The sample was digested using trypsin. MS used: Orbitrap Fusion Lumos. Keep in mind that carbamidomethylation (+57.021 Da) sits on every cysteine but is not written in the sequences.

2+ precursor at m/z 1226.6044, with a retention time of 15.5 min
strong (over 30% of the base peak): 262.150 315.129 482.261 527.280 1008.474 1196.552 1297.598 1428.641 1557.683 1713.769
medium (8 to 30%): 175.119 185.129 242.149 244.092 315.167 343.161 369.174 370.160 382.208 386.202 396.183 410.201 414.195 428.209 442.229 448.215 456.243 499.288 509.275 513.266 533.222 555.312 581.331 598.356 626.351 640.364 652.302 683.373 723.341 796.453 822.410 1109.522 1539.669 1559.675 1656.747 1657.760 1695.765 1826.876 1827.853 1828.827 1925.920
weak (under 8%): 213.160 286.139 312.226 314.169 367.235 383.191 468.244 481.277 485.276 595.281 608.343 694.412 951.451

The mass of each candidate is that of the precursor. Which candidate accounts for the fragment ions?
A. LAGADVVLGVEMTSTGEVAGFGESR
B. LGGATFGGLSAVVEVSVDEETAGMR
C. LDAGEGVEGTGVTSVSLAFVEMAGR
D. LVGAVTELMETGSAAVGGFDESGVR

Answer: A (LAGADVVLGVEMTSTGEVAGFGESR). Counting the matched b and y ions gives 23 for A, 1 for B, 1 for C and 2 for D.

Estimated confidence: high
Annotation: y1 = 175.119, b2 = 185.129, int VL = 213.160, b3 = 242.149, int GAD = 244.092, y2 = 262.150, int ADV = 286.139, int VVL = 312.226, int DVV = 314.169, int AGAD = 315.129, int GADV = 343.161, b5-H2O = 410.201, b5 = 428.209, y4 = 448.215, a6 = 499.288, b6-H2O = 509.275, b6 = 527.280, y5 = 595.281, a7 = 598.356, b7-H2O = 608.343, b7 = 626.351, y6 = 652.302, y7 = 723.341, b9 = 796.453, y8 = 822.410, y9 = 951.451, y10 = 1008.474, y11 = 1109.522, y12 = 1196.552, y13 = 1297.598, y14 = 1428.641, y15-H2O = 1539.669, y15 = 1557.683, y16 = 1656.747, y16 M+1 = 1657.760, y17-H2O = 1695.765, y17 = 1713.769, y19 = 1925.920